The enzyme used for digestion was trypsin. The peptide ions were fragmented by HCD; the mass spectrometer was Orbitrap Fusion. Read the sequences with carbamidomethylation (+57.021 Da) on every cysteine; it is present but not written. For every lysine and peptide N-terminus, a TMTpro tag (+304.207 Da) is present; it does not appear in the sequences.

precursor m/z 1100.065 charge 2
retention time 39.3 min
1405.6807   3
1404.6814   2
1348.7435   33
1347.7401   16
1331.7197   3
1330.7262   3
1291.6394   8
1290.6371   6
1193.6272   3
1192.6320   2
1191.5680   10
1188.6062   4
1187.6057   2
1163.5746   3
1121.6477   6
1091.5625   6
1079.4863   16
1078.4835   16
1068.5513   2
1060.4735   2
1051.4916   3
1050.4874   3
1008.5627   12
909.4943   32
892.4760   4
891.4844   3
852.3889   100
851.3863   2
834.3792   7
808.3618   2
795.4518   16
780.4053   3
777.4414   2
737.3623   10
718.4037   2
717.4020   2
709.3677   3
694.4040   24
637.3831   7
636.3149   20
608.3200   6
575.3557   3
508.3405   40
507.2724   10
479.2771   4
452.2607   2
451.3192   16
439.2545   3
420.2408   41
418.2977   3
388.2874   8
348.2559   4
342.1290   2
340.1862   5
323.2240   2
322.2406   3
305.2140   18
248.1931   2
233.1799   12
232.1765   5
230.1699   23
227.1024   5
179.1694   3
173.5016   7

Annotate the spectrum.
852.3889 → b5
420.2408 → b1
508.3405 → y2
909.4943 → y6
694.4040 → y4
636.3149 → b3
305.2140 → cleaved tag
795.4518 → y5
451.3192 → y1
1079.4863 → b7 isotope
1078.4835 → b7
1347.7401 → y10
1008.5627 → y7
1191.5680 → b8
507.2724 → b2
737.3623 → b4
1291.6394 → b9 isotope
637.3831 → y3
834.3792 → b5-18
608.3200 → a3
1121.6477 → y8
1290.6371 → b9
340.1862 → int(PEL)
227.1024 → int(PE)
479.2771 → a2
892.4760 → y6-17
1163.5746 → a8
1331.7197 → y10-17 isotope
1330.7262 → y10-17
439.2545 → int(PELV)
1405.6807 → b10 isotope
891.4844 → y6-18
1051.4916 → a7 isotope
709.3677 → a4
1050.4874 → a7
777.4414 → y5-18
342.1290 → int(DPE)
1404.6814 → b10
1060.4735 → b7-18

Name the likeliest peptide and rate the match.
DSETDPELVNTGEGK, probability 99%

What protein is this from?
MIA SH3 domain ER export factor 3 (Mia3, A0ABK0LMS4), residues 446 to 460; number of other genes with the same peptide: 1.

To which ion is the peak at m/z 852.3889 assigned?
m/z 852.3889 represents b5, namely the first 5 residues (DSETD), charge 1+.

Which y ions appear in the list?
y1, y2, y3, y4, y5, y6, y7, y8 and y10.